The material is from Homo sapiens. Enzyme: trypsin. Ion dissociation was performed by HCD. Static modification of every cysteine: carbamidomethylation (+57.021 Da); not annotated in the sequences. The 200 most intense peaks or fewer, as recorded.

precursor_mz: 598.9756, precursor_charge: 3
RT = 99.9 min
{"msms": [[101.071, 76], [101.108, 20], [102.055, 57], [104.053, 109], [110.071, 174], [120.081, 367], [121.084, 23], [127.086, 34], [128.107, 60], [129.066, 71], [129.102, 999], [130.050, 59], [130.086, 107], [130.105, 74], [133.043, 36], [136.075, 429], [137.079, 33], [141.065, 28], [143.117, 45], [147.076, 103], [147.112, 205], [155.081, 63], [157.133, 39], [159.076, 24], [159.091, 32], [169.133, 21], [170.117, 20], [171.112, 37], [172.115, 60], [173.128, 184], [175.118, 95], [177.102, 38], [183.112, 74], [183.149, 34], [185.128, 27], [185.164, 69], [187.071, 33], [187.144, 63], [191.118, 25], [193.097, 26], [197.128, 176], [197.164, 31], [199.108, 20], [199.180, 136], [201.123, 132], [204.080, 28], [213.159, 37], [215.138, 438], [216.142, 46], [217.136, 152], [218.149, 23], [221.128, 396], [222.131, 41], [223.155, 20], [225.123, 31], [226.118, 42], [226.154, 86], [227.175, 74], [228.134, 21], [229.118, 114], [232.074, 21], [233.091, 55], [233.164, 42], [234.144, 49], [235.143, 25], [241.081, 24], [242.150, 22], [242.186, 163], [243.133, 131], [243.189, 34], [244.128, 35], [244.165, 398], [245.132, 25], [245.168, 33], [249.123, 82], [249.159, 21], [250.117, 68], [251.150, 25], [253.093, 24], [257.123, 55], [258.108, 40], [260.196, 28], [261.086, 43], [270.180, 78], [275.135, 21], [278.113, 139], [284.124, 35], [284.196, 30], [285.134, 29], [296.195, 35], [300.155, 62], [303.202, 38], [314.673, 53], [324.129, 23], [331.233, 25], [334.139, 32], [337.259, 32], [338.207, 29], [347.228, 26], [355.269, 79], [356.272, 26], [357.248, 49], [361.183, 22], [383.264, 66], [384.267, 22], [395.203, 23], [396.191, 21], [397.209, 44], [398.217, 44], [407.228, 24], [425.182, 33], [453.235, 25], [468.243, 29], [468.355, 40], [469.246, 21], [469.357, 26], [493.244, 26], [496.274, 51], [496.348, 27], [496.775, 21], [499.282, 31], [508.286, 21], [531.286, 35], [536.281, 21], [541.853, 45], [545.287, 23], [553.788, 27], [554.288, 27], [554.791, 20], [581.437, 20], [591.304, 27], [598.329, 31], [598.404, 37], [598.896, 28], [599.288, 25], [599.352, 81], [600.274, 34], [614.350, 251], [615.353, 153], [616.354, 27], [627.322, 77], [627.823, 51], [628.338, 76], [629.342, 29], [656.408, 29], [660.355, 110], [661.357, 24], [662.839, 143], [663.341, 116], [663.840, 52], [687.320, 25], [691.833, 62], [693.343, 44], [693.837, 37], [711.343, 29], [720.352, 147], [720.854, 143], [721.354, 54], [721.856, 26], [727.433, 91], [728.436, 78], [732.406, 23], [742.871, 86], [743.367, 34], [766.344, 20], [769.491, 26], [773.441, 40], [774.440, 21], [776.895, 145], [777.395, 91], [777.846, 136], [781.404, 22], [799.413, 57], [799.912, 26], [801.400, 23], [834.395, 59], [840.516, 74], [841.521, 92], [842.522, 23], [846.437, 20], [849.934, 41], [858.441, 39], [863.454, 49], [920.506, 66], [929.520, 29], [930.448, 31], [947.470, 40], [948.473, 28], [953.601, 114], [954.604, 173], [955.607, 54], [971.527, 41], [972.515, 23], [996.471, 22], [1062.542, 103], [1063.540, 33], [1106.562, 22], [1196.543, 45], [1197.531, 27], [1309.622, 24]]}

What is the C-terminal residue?
Lysine, i.e. K.

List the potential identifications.
- EILDAFDKMCSKLPK, secure

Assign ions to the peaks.
y1 at 147.112; y2 at 244.165; y3 at 357.248; y6 at 732.406; y8^2 at 496.274; y9 at 1106.562; y9^2 at 553.788; y10^2 at 627.322; y11^2 at 662.839; y12^2 at 720.352; y13^2 at 776.895; b2 at 243.133; y1-H2O at 129.102; y1-NH3 at 130.086; y2-H2O at 226.154; y12-H2O^2 at 711.343; b2-H2O at 225.123; b3-H2O at 338.207; b4-H2O at 453.235; a1 at 102.055; a2 at 215.138; int. LDA at 300.155; int. DAF at 334.139; Imm-K at 101.108; Imm-M at 104.053; Imm-F at 120.081; Imm-C(cam) at 133.043; Imm-F+i at 121.084; y1-H2O+i at 130.105; a2+i at 216.142; y2+i at 245.168; y8^2+i at 496.775; y9^2+i at 554.288; y9^2+2i at 554.791; y10^2+i at 627.823; y11^2+i at 663.341; y11^2+2i at 663.840; y12^2+i at 720.854; y12^2+2i at 721.354; y12^2+3i at 721.856; y13^2+i at 777.395

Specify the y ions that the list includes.
y1, y2, y3, y6, y8, y9, y10, y11, y12 and y13.

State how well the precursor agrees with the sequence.
Calculated m/z 598.9758 implies an error of -0.3 ppm.